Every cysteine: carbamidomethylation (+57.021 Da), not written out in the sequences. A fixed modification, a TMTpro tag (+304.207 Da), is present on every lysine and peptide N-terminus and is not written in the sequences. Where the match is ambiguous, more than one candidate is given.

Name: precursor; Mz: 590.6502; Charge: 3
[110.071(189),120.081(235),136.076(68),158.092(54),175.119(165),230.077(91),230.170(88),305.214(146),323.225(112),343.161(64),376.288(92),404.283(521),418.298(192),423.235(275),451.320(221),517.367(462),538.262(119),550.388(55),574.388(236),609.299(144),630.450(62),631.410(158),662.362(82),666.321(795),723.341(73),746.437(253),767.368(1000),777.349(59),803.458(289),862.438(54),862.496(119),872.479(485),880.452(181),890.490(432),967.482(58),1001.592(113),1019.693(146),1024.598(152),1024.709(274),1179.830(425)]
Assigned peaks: 120.081 [imm(F)]; 158.092 [y1-NH3]; 175.119 [y1]; 230.077 [GGD internal]; 305.214 [intact tag]; 343.161 [IGGD internal]; 376.288 [a1]; 404.283 [b1]; 423.235 [y3]; 517.367 [b2]; 538.262 [y4]; 574.388 [b3]; 609.299 [y5]; 631.410 [b4]; 666.321 [y6]; 746.437 [b5]; 767.368 [y7]; 803.458 [b6]; 862.438 [y8-H2O]; 862.496 [a7]; 872.479 [b7-H2O]; 880.452 [y8]; 890.490 [b7]; 967.482 [y9]
Top hit: VIGGDGSLTGADTFR 99%
Modifications: only the fixed ones
Chemical formula: C70[13C]7H125N19[15N]2O26
Calculated monoisotopic mass: 1768.9280 Da
Bond coverage: 13 of 14
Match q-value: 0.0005
Protein match: ATP-dependent 6-phosphofructokinase, muscle type (Pfkm, P47858)
Residues: 115-129
Taxon: Rattus norvegicus
Measured neutral mass: 1768.929 Da
Stretches of unproven order: T13-F14

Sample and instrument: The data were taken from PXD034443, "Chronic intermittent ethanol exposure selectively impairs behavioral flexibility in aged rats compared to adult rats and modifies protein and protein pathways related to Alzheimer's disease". Species: Rattus norvegicus. The protein sample was treated with trypsin for digestion. The mass spectrometer used for acquisition was Q Exactive HF.